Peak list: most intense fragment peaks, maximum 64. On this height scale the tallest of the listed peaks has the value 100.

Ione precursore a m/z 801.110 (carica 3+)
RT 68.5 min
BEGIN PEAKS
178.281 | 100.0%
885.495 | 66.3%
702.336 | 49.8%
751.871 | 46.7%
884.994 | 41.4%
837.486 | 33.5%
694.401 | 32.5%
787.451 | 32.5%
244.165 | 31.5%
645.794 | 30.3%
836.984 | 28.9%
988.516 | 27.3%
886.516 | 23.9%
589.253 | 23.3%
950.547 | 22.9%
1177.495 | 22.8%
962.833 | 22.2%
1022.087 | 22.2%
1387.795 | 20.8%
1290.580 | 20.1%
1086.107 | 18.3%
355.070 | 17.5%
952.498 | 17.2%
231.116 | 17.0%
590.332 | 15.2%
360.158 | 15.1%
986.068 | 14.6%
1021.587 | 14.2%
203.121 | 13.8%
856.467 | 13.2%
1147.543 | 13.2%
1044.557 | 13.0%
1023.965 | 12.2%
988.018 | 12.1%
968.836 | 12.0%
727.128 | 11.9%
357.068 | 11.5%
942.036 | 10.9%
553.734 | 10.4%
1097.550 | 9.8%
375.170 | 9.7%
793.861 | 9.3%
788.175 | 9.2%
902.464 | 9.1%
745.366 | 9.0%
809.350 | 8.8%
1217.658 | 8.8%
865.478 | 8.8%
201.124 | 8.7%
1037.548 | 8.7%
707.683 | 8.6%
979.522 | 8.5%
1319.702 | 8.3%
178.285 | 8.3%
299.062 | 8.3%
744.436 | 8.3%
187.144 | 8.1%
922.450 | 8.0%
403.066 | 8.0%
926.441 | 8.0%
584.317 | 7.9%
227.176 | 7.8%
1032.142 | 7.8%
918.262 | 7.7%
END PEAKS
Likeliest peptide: VMEAAQVVSVPHEQLIVDVIPK 90%
Modifications: none; Calculated monoisotopic mass: 2400.3087 Da; Cleavages seen: 9 of 21; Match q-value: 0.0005; Source protein: Cell division protein FtsA (ftsA, P28264); Position in protein: 110-131; Measured neutral mass: 2400.308 Da
Annotation: 244.165 (y2) | 1387.795 (y12) | 694.401 (y12²⁺) | 787.451 (y14²⁺) | 836.984 (y15²⁺) | 886.516 (y16²⁺) | 950.547 (y17²⁺) | 986.068 (y18²⁺) | 1021.587 (y19²⁺) | 1086.107 (y20²⁺) | 231.116 (b2) | 360.158 (b3) | 942.036 (y17-NH3²⁺) | 203.121 (a2) | 837.486 (y15²⁺ iso1) | 1022.087 (y19²⁺ iso1)

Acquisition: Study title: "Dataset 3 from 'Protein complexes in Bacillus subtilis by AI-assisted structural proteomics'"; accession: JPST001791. Species sampled: Bacillus subtilis subsp. subtilis str. 168. Cells crosslinked in suspension with DSSO, lysed; soluble proteome fractionated by protein SEC into pools; tryptic digestion; crosslinked peptides enriched by SCX and separated by peptide SEC; Orbitrap Fusion Lumos or Q Exactive HF LC-MS/MS. Recorded for this sample: strain: 168; material: cells, soluble proteome; treatment: in-cell crosslinking with DSSO; extract: crosslinked peptides enriched by cation exchange and size exclusion chromatography. Proteolytic enzyme: trypsin. Instrument = Orbitrap Fusion Lumos.